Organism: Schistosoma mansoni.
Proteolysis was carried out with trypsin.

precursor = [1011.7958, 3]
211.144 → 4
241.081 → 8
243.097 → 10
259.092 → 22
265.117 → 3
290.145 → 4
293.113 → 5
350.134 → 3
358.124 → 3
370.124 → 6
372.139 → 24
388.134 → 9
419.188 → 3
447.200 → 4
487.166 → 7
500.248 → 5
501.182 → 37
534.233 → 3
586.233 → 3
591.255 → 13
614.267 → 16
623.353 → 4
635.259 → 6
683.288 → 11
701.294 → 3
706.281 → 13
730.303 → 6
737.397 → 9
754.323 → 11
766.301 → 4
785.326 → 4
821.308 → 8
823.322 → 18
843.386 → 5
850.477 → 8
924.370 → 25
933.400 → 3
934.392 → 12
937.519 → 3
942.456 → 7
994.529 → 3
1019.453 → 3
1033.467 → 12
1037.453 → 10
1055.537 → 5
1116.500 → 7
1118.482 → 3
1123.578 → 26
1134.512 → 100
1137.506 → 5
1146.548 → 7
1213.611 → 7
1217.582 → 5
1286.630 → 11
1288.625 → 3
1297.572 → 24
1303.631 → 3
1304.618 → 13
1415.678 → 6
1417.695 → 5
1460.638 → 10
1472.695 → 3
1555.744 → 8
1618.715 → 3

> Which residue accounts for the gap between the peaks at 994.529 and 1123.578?
The interval measures 129.049 and matches glutamate (E), residue mass 129.043.

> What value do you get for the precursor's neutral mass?
The calculation (m/z − 1.00728) × 3 returns 3032.366 Da.

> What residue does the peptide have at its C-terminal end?
R, that is, arginine.

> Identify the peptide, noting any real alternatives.
ISTALHNLSGEYEGTYYPLTGMSEEDR, probability 0.99

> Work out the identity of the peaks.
[(211.14, "PL internal"), (241.08, "EE-H2O internal"), (259.09, "EE internal"), (265.12, "TY internal"), (290.15, "y2"), (293.11, "EY internal"), (350.13, "GEY internal"), (419.19, "y3"), (623.35, "b6"), (635.26, "y5"), (737.40, "b7"), (766.30, "y6"), (823.32, "y7"), (850.48, "b8"), (924.37, "y8"), (937.52, "b9"), (994.53, "b10"), (1019.45, "y9-H2O"), (1037.45, "y9"), (1116.50, "y10-H2O"), (1123.58, "b11"), (1134.51, "y10"), (1286.63, "b12"), (1297.57, "y11"), (1415.68, "b13"), (1460.64, "y12"), (1472.70, "b14"), (1555.74, "b15-H2O"), (1618.72, "y14")]